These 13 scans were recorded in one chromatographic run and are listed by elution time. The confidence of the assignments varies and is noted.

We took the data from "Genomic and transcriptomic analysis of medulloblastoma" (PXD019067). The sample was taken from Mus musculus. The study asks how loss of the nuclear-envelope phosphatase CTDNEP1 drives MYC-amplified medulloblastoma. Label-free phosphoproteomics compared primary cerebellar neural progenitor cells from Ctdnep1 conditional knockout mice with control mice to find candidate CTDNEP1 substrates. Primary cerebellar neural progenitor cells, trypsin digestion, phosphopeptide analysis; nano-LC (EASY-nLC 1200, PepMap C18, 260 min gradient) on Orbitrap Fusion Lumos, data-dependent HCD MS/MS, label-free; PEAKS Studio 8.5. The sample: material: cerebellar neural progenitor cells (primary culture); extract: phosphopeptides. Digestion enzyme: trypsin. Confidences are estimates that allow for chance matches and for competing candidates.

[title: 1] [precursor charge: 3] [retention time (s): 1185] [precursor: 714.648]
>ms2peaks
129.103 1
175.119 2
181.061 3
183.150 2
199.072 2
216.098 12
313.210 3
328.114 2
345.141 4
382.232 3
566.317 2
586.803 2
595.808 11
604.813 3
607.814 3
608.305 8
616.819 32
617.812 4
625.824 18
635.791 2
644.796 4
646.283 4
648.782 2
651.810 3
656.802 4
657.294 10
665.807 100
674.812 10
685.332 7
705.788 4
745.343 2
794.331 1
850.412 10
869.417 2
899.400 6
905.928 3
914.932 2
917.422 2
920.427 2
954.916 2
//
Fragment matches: 794.331 y13++ | 899.400 y15++ +PI | 216.098 b2 +SQ | 345.141 b3 +E | 129.103 y1-H2O | 917.422 y8-H3PO4 | 644.796 y11-H3PO4++ | 745.343 y13-H3PO4++ | 850.412 y15-H3PO4++ | 914.932 y16-H3PO4++ | 954.916 y16-H2O++ | 199.072 b2-NH3 | 328.114 b3-NH3
ID: SQEPISNDQKVS(ph)DDDKEK (very likely); else SQEPIS(ph)NDQKVSDDDKEK (long shot)
The site of the modification is ambiguous.

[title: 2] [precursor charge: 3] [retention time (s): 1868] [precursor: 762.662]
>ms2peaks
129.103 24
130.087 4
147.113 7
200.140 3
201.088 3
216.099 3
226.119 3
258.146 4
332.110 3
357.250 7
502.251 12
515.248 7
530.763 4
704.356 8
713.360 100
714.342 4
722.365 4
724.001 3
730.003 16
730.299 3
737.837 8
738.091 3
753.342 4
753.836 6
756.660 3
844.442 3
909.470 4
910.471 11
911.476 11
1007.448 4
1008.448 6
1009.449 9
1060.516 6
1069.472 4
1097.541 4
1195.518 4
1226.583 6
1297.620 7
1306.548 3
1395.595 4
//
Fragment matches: 147.113 y1 +K | 502.251 y4 +PEE | 844.442 y7 +DVK | 1060.516 y9 +SE | 530.763 y9++ | 216.099 b2 +NT | 129.103 y1-H2O | 130.087 y1-NH3 | 258.146 y2-H2O | 730.299 b13-H3PO4++ | 730.003 parent-H3PO4+++ | 756.660 parent-H2O+++
ID: NTEKEQDS(ph)DVSEDVKPEEK (very likely)

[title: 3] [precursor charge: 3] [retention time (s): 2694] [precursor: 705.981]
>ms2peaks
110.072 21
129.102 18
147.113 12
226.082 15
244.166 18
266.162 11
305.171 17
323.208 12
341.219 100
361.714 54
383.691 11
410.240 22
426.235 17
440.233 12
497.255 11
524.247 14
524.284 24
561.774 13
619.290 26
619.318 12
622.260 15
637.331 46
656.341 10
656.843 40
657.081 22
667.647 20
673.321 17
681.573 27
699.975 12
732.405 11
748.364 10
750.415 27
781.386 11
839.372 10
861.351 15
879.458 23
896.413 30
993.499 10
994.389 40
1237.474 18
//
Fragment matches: 147.113 y1 +K | 244.166 y2 +P | 341.219 y3 +P | 622.260 y5 +NS(ph) | 994.389 y8 +DEQ | 1237.474 y10 +NE | 266.162 b2 +HK | 524.247 b4 +EE | 637.331 b5 +L | 750.415 b6 +L | 879.458 b7 +E | 440.233 b7++ | 993.499 b8 +N | 497.255 b8++ | 561.774 b9++ +E | 619.290 b10++ +D | 129.102 y1-H2O | 323.208 y3-H2O | 410.240 y4-H3PO4 | 524.284 y5-H3PO4 | 781.386 y7-H3PO4 | 896.413 y8-H3PO4 | 619.318 b5-H2O | 732.405 b6-H2O | 839.372 b14-H3PO4++ | 673.321 parent-H3PO4+++ | 699.975 parent-H2O+++ | 110.072 imm(H)
ID: HKEELLENEDEQNS(ph)PPK (near certain)

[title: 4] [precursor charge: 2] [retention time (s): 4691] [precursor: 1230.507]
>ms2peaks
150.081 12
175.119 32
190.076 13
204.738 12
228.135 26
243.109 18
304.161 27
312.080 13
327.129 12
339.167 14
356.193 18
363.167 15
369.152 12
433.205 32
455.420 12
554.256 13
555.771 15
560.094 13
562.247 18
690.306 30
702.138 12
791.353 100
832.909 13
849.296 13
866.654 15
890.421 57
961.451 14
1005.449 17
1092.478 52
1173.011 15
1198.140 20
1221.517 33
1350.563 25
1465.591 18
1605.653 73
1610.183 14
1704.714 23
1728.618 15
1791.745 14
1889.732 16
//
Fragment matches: 175.119 y1 +R | 304.161 y2 +E | 433.205 y3 +E | 562.247 y4 +E | 690.306 y5 +Q | 791.353 y6 +T | 890.421 y7 +V | 1005.449 y8 +D | 1092.478 y9 +S | 1221.517 y10 +E | 1350.563 y11 +E | 1465.591 y12 +D | 1889.732 y16 | 228.135 b2 +LN | 356.193 b3 +Q | 1605.653 y14-H3PO4 | 1704.714 y15-H3PO4 | 1791.745 y16-H3PO4 | 339.167 b3-NH3 | 554.256 b6-NH3 | 243.109 int. NQ
ID: LNQSGASVGT(ph)DEESDVTQEEER (near certain)

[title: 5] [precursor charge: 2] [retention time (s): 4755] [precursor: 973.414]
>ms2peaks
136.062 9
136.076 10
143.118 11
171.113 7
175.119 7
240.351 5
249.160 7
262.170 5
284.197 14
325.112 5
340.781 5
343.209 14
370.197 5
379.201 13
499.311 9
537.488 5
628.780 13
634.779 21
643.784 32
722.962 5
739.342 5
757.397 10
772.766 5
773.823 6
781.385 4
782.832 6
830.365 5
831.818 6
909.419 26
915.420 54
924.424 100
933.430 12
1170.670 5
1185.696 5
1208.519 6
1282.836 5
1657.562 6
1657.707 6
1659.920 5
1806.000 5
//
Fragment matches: 175.119 y1 +R | 343.209 y3 +PA | 499.311 y4 +R | 757.397 y6 +EE | 831.818 y13++ | 171.113 b2 +GL | 284.197 b3 +L | 643.784 y11-H3PO4++ | 782.832 y13-H3PO4++ | 143.118 a2 | 924.424 parent-H3PO4++ | 136.076 imm(Y)
ID: GLLYDSS(ph)EEDEERPAR (toss-up); else GLLYDS(ph)SEEDEERPAR (toss-up)
The site of the modification is ambiguous.

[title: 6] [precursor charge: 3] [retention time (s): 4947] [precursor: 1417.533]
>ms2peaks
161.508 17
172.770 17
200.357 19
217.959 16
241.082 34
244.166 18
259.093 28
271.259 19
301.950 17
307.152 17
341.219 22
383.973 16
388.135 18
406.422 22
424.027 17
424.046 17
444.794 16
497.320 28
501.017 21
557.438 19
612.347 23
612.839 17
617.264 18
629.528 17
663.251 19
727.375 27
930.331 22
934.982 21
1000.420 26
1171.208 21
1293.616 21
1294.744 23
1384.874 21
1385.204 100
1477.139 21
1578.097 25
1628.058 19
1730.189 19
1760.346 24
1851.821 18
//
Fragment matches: 244.166 y2 +PK | 341.219 y3 +P | 497.320 y4 +R | 612.347 y5 +D | 727.375 y6 +D | 307.152 b7-H3PO4++ | 1000.420 b10-H3PO4 | 1384.874 parent-H3PO4+++ | 388.135 int. EEE
ID: S(ph)AAGSEKEEEPEEEEEEEEEYDEEEEEEDDDRPPK (long shot); else SAAGS(ph)EKEEEPEEEEEEEEEYDEEEEEEDDDRPPK (long shot)
The site of the modification is ambiguous.

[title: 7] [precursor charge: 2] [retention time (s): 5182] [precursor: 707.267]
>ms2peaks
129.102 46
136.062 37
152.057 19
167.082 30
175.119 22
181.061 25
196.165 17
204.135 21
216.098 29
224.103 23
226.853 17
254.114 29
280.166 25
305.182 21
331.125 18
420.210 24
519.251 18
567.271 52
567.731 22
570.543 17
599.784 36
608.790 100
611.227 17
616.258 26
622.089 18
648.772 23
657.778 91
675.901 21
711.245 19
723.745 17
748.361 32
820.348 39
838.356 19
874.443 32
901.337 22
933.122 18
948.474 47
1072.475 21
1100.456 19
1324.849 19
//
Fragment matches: 204.135 y2 +GK | 305.182 y3 +T | 420.210 y4 +D | 216.098 b2 +SQ | 331.125 b3 +D | 129.102 y1-H2O | 838.356 y8-H3PO4 | 1100.456 y10-H3PO4
ID: SQDFS(ph)SFDDTGK (toss-up); else SQDFSS(ph)FDDTGK (long shot)
The site of the modification is ambiguous.

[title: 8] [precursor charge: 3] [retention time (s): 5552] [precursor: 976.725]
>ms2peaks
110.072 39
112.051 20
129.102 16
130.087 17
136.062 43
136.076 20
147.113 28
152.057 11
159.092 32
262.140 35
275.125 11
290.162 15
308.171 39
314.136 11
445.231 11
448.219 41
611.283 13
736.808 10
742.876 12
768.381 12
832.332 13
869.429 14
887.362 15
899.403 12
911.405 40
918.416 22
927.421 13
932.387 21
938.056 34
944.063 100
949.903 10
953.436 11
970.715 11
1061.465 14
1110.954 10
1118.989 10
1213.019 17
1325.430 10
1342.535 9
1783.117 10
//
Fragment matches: 147.113 y1 +K | 262.140 y2 +D | 448.219 y3 +W | 611.283 y4 +Y | 953.436 y7 +EVN | 949.903 y15++ | 308.171 b3 +IGH | 445.231 b4 +H | 129.102 y1-H2O | 130.087 y1-NH3 | 736.808 y11-H2O++ | 290.162 b3-H2O | 932.387 b9-H3PO4 | 832.332 b15-H3PO4++ | 1342.535 b23-H3PO4++ | 944.063 parent-H3PO4+++ | 970.715 parent-H2O+++ | 275.125 int. HH | 110.072 imm(H) | 136.076 imm(Y) | 159.092 imm(W)
ID: IGHHSTS(ph)DDSSAYRS(ph)VDEVNYWDK (long shot); else IGHHS(ph)TSDDSSAYRS(ph)VDEVNYWDK (long shot); else IGHHST(ph)SDDSSAYRS(ph)VDEVNYWDK (long shot); else IGHHSTS(ph)DDSS(ph)AYRSVDEVNYWDK (long shot)
The site of the modification is ambiguous.

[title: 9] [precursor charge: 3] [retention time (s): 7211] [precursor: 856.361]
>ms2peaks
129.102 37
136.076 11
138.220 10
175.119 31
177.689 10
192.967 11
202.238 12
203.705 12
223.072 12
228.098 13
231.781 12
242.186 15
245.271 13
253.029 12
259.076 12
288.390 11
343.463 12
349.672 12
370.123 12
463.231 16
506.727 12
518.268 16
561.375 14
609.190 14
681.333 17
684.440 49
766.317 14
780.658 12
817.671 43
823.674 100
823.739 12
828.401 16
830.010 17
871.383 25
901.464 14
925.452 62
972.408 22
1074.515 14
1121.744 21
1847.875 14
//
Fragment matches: 175.119 y1 +R | 518.268 y5 | 681.333 y6 +Y | 828.401 y7 +F | 925.452 y8 +P | 463.231 y8++ | 242.186 b2 +LK | 136.076 imm(Y)
ID: LKSVEDEM(ox)DS(ph)PGEEPFYTGQGR (likely); else LKS(ph)VEDEM(ox)DSPGEEPFYTGQGR (long shot)
The site of the modification is ambiguous.

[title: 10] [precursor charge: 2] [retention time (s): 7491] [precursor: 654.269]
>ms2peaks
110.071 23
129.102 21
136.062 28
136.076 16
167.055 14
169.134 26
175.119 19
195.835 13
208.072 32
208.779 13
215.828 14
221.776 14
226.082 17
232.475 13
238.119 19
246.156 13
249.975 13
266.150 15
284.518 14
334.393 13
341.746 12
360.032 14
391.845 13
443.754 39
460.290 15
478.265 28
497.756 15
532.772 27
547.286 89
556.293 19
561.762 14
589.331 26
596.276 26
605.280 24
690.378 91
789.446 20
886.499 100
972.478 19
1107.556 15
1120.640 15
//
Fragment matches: 175.119 y1 +R | 246.156 y2 +A | 460.290 y4 +LT | 589.331 y5 +E | 690.378 y6 +T | 789.446 y7 +V | 886.499 y8 +P | 443.754 y8++ | 478.265 y9-H3PO4++ | 561.762 y10-H3PO4++ | 605.280 parent-H3PO4++
ID: SS(ph)S(ph)PVTELTAR (likely); else S(ph)SS(ph)PVTELTAR (long shot)
The site of the modification is ambiguous.

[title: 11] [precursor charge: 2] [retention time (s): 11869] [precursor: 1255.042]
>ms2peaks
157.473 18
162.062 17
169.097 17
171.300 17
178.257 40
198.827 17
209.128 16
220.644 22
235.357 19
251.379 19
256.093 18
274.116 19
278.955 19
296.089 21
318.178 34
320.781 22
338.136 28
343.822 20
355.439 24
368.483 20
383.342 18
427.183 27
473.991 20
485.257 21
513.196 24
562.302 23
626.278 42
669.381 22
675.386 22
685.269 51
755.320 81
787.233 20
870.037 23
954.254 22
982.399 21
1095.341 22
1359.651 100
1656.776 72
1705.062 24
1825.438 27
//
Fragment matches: 318.178 y3 +GNK | 562.302 y5 +ML | 675.386 y6 +I | 1359.651 y12 | 1656.776 y15 +PAE | 427.183 b4-H3PO4 | 626.278 b6-H3PO4 | 755.320 b7-H3PO4 | 685.269 int. PEDDLD
ID: IES(ph)DAQEPAEPEDDLDIMLGNK (very likely)

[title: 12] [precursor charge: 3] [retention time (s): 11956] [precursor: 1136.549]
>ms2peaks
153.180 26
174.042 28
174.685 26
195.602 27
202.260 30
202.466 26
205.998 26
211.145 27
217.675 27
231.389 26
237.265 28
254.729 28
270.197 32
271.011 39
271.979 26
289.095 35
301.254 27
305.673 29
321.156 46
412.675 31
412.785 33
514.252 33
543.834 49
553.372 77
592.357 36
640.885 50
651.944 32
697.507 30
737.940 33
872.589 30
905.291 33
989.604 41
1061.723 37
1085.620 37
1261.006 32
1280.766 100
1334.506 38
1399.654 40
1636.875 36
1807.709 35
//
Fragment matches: 553.372 y5 | 989.604 y9 | 543.834 y10++ +P | 592.357 y11++ +P | 1280.766 y12 +P | 640.885 y12++ | 737.940 y14++ +PP | 514.252 b10-H3PO4++
ID: YSVHS(ph)IDTAATSTT(ph)PPGSPPPPPPLPEPPVLK (long shot); else YSVHS(ph)IDTAATSTTPPGS(ph)PPPPPPLPEPPVLK (long shot); else YS(ph)VHSIDTAATSTT(ph)PPGSPPPPPPLPEPPVLK (long shot); else YS(ph)VHSIDTAATSTTPPGS(ph)PPPPPPLPEPPVLK (long shot)
The site of the modification is ambiguous.

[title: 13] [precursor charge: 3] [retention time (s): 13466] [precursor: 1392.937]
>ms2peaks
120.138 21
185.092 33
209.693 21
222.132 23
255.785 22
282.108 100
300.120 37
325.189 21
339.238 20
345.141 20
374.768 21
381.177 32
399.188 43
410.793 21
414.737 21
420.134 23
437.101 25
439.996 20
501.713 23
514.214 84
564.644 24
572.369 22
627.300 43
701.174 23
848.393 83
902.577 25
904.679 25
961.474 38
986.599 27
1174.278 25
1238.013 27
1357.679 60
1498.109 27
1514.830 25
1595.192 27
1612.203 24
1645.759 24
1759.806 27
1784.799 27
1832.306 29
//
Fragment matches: 848.393 y7 | 961.474 y8 +L | 1357.679 y12 | 1832.306 y31++ | 300.120 b3 +DPS | 399.188 b4 +V | 514.214 b5 +D | 627.300 b6 +I | 1759.806 y16-H3PO4 | 1612.203 y28-H3PO4++ | 282.108 b3-H2O | 381.177 b4-H2O | 185.092 a2 | 345.141 int. TQD
ID: DPSVDITQDLVDESEEERFDDMSS(ph)PGLELPSC(cam)ELSR (likely); else DPSVDITQDLVDESEEERFDDMS(ph)SPGLELPSC(cam)ELSR (long shot); else DPSVDITQDLVDES(ph)EEERFDDMSSPGLELPSC(cam)ELSR (long shot)
The site of the modification is ambiguous.